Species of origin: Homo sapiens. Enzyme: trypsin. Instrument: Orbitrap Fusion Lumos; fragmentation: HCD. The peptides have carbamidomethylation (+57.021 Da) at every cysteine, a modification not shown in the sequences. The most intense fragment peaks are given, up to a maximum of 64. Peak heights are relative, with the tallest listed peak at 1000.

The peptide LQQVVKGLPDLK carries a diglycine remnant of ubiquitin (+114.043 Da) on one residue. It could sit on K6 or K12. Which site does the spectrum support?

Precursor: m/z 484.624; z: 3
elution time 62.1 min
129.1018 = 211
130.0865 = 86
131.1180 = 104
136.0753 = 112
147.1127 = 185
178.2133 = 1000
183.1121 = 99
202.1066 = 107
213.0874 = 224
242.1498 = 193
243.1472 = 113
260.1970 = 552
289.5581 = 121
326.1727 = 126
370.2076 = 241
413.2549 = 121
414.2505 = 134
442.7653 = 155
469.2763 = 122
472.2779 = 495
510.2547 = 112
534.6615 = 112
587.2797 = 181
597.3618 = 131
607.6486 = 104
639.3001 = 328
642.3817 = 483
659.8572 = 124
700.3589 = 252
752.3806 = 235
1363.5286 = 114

The modified site is K6, giving LQQVVK(+114.04)GLPDLK. Localization to K6 is in line with y2+ at 260.1970, y4+ at 472.2779 and y6+ at 642.3817; localization to K12 is not.

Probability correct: 99%
Ions assigned: {"y1-H2O+": 129.1018, "y1-NH3+": 130.0865, "y1+": 147.1127, "b2+": 242.1498, "y2+": 260.1970, "internal-LPD": 326.1727, "b3+": 370.2076, "y7++": 442.7653, "b4+": 469.2763, "y4+": 472.2779, "y6+": 642.3817}